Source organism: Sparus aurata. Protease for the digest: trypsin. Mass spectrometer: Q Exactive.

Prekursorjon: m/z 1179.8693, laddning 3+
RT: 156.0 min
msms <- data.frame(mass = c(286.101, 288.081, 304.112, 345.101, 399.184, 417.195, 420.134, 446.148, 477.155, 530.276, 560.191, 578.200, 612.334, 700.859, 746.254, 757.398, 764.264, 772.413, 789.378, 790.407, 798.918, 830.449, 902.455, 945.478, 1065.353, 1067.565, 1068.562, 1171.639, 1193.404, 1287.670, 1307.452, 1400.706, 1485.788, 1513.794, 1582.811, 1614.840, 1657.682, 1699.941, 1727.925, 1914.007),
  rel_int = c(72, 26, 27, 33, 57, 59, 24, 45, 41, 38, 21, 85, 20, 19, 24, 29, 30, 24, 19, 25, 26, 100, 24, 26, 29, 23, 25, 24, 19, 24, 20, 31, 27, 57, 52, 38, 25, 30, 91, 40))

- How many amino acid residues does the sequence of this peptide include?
  Number of residues: 32.

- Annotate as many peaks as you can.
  [(420.134, "y4"), (477.155, "y5 +G"), (578.200, "y6 +T"), (764.264, "y8 +GE"), (1065.353, "y11 +GDE"), (1193.404, "y12 +Q"), (1307.452, "y13 +N"), (304.112, "b3 +DST"), (417.195, "b4 +L"), (530.276, "b5 +I"), (789.378, "b7 +MQ"), (902.455, "b8 +L"), (1171.639, "b10 +LR"), (1400.706, "b12 +DN"), (700.859, "b12²⁺"), (1513.794, "b13 +L"), (757.398, "b13²⁺"), (1614.840, "b14 +T"), (1727.925, "b15 +L"), (1914.007, "b16 +W"), (288.081, "y3-NH3"), (560.191, "y6-H2O"), (746.254, "y8-H2O"), (286.101, "b3-H2O"), (399.184, "b4-H2O"), (798.918, "b14-H2O²⁺"), (345.101, "int(GDGD)")]

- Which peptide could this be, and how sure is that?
  DSTLIMQLLRDNLTLWTSENQGDEGETGDGDN
Assignment confidence: very high, 99%

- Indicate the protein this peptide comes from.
  Tyrosine 3-monooxygenase/tryptophan 5-monooxygenase activation protein beta (YWHAB, A0A671UQC4), residues 213 to 244.

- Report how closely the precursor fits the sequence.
  The calculated m/z equals 1179.8689; accordingly, the error equals +0.3 ppm.